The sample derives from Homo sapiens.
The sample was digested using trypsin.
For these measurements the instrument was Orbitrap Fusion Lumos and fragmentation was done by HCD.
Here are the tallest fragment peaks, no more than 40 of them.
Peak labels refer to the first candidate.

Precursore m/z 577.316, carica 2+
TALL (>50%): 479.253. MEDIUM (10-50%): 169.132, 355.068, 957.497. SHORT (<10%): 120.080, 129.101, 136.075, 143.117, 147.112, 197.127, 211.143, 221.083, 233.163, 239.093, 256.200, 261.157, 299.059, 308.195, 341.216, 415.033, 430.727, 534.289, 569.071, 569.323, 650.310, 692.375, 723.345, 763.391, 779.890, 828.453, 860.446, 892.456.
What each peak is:
147.11  y1
261.16  y3
650.31  y6
763.39  y7
860.45  y8
430.73  y8 2+
957.50  y9
479.25  y9 2+
197.13  b2
129.10  y1-H2O
169.13  a2
211.14  int(PL)
308.20  int(PPL)
534.29  int(PPLPE)
136.08  Imm-Y
Interpretation: PVPPLPEYGGK
Confidence in the match: 99%
Monoisotopic mass: 1152.6179 Da; Share of listed intensity explained: 81%; Bonds covered: 6 of 10; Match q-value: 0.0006; From protein: ATP synthase peripheral stalk subunit b, mitochondrial (ATP5PB, P24539); Residues: 43-53; Neutral mass: 1152.617 Da